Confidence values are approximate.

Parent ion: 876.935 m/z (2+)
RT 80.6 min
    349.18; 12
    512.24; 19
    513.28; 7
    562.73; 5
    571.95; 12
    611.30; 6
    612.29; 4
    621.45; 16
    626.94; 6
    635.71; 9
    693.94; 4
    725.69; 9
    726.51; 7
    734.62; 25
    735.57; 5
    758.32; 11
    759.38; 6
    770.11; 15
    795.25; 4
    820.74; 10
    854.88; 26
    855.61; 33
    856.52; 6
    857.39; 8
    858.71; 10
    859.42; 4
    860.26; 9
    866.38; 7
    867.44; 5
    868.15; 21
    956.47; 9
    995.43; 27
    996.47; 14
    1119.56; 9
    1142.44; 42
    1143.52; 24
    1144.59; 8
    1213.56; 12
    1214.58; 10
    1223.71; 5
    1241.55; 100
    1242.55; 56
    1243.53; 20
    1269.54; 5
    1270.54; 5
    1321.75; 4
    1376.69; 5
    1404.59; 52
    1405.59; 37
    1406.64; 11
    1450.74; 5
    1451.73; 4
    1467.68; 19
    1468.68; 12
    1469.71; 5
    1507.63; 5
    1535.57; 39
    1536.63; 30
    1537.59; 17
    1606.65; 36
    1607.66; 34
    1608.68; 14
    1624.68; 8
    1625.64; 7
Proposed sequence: [Acetyl]-ATAPTPREEFVYMAK - very high
Chemical formula: C79H121N19O24S | Backbone bonds with an ion: 10 of 14 | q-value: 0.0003 | Residues whose order the peaks leave open: A1-T2, P4-T5, P6-E8
Fragment assignments:
1241.55  b11
1242.55  b11 isotope
1404.59  b12
1142.44  b10
1535.57  b13
1405.59  b12 isotope
1606.65  b14
1607.66  b14 isotope
1536.63  b13 isotope
995.43  b9
734.62  y12++
1143.52  b10 isotope
868.15  precursor-H2O++
512.24  y4
1467.68  y12
621.45  b11++
770.11  y13++
996.47  b9 isotope
1468.68  y12 isotope
571.95  b10++
349.18  y3
1213.56  a11
758.32  y6
635.71  y10++
866.38  b8
513.28  y4 isotope
759.38  y6 isotope
611.30  y5
1376.69  a12
1507.63  a13
1450.74  y12-NH3
1269.54  y10
1270.54  y10 isotope
1451.73  y12-NH3 isotope

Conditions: Species sampled: Lathyrus oleraceus. Conditions of this sample: strain: k-3358 (low responsive); material: root; treatment: non-inoculated control; time: 4 weeks growth; medium: non-sterile soil. Digestion was done with trypsin. Spectra were acquired by CID fragmentation; the instrument was LTQ Orbitrap. Low-resolution MS/MS; allow 0.5 m/z on fragment masses.